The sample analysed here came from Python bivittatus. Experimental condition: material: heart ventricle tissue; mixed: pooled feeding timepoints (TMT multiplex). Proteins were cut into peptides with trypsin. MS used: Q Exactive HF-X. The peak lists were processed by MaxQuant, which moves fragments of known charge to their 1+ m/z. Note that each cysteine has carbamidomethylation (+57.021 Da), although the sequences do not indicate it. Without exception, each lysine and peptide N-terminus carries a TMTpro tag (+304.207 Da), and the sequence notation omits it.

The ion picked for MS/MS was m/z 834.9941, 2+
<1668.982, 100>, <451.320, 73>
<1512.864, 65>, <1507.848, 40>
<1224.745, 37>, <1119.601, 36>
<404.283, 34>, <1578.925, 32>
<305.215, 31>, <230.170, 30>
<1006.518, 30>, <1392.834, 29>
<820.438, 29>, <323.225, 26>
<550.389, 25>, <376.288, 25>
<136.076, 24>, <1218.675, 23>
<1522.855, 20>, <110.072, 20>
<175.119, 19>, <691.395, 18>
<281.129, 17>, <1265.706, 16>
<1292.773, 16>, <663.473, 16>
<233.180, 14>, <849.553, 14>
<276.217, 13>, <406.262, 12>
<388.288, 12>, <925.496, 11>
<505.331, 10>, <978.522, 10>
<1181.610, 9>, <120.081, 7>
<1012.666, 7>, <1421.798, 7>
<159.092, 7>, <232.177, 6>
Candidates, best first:
  VTGEEWLVK (prob. 99%)
Modifications: only the fixed ones | Elemental formula: C65[13C]14H127N13[15N]4O21 | Share of listed intensity explained: 51% | Bond coverage: 7 of 8 | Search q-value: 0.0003 | Protein match: Major vault protein (MVP, A0A9F2NVN6) | Position in protein: 190-198 | Taxon: Python bivittatus | Order taken from the database: G3-E4
Annotation: prec at 1668.98 | y1 at 451.32 | b7 at 1119.60 | b1 at 404.28 | whole tag at 305.22 | b6 at 1006.52 | b5 at 820.44 | y2 at 550.39 | a1 at 376.29 | b8 at 1218.68 | b4 at 691.40 | y8 at 1265.71 | y3 at 663.47 | y4 at 849.55 | b2 at 505.33 | a6 at 978.52 | immonium W at 159.09